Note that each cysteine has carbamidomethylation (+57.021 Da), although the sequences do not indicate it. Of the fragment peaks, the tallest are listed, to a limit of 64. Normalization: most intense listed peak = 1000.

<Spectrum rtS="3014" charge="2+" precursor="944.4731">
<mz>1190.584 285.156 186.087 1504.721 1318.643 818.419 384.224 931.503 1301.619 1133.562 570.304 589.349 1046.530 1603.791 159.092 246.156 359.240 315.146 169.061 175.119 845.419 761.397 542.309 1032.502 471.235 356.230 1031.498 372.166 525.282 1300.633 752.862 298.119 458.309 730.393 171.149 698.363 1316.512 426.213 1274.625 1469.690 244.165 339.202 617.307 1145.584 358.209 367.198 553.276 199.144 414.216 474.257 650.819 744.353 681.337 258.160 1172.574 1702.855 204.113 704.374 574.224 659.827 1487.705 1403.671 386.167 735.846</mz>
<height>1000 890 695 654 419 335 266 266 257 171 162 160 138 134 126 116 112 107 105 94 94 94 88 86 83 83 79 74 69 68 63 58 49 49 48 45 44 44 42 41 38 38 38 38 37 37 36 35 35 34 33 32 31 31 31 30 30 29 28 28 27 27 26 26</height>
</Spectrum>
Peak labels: y_1 175.12 | y_2 246.16 | y_3 359.24 | y_4 458.31 | y_5 589.35 | y_6 704.37 | y_7 761.40 | y_8 818.42 | y_9 931.50 | y_10 1046.53 | y_11 1133.56 | y_12 1190.58 | y_13 1318.64 | y_13++ 659.83 | y_14 1504.72 | y_14++ 752.86 | y_15 1603.79 | y_16 1702.86 | b_2 186.09 | b_3 285.16 | b_4 384.22 | b_5 570.30 | b_6 698.36 | y_12-H2O 1172.57 | y_13-H2O 1300.63 | y_13-NH3 1301.62 | y_13-H2O++ 650.82 | y_14-NH3 1487.71 | y_14-NH3++ 744.35 | b_2-NH3 169.06 | b_4-NH3 367.20 | b_5-NH3 553.28 | b_6-NH3 681.34 | a_4 356.23 | a_5 542.31 | internal VV-CO 171.15 | internal VV 199.14 | internal WQ 315.15 | internal WQG 372.17 | internal VWQ 414.22 | internal VWQG 471.24 | immonium W 159.09
Match: GQVVWQGSDLGGDMVIAR
Reliability: 99%
Could also be: none found
PTMs: none; Elemental formula: C81H130N24O26S; Calculated mass: 1886.9309 Da; Bonds covered: 16 of 17; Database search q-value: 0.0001; Species: Synechocystis sp.; Neutral mass: 1886.932 Da; Residues the ladder does not order: G1-Q2

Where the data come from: Taxon: Synechocystis sp. PCC 6803 substr. GT-I. Sample details: strain: PCC 6803 substrain GT-I; material: cells; medium: BG-11; setting: turbidostat photobioreactor, artificial day-night light regime, 7% CO2. Protease for the digest: trypsin. Spectra from Q Exactive HF, fragmentation method HCD.